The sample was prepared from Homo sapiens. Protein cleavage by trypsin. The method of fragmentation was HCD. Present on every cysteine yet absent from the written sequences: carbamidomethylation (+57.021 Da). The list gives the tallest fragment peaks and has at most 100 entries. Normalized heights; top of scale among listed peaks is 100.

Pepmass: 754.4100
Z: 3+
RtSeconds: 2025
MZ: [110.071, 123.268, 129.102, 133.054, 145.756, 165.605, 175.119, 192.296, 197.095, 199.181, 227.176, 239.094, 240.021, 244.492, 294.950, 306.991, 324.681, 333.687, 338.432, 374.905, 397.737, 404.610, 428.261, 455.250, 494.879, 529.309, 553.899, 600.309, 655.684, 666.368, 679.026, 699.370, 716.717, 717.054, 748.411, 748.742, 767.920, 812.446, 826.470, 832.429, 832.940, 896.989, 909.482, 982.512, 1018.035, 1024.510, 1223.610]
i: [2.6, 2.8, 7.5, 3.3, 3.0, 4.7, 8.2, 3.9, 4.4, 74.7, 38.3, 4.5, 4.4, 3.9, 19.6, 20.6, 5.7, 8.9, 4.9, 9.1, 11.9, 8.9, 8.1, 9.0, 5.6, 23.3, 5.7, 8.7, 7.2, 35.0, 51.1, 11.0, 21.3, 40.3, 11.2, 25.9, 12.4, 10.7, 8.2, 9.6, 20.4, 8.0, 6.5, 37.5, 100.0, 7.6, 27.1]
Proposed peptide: IIAGDKEVVIAQN(+0.98)DKHTGPVR (0.95)
Bonds covered: 13 of 20
Taxon: Homo sapiens
Order taken from the database: G4-E7, V9-I10, A11-Q12, G18-V20
Peak labels: 110.071 [Imm-H]; 175.119 [y1]; 199.181 [a2]; 227.176 [b2]; 324.681 [y6-18^2]; 333.687 [y6^2]; 397.737 [y7^2]; 428.261 [y4]; 455.250 [y8^2]; 529.309 [y5]; 666.368 [y6]; 679.026 [y19^3]; 716.717 [y20^3]; 717.054 [y20^3 iso1]; 748.411 [parent-18^3]; 748.742 [parent-17^3]; 767.920 [y14^2]; 826.470 [b8]; 909.482 [y8]; 982.512 [y18^2]; 1018.035 [y19^2]; 1024.510 [y9]; 1223.610 [y11]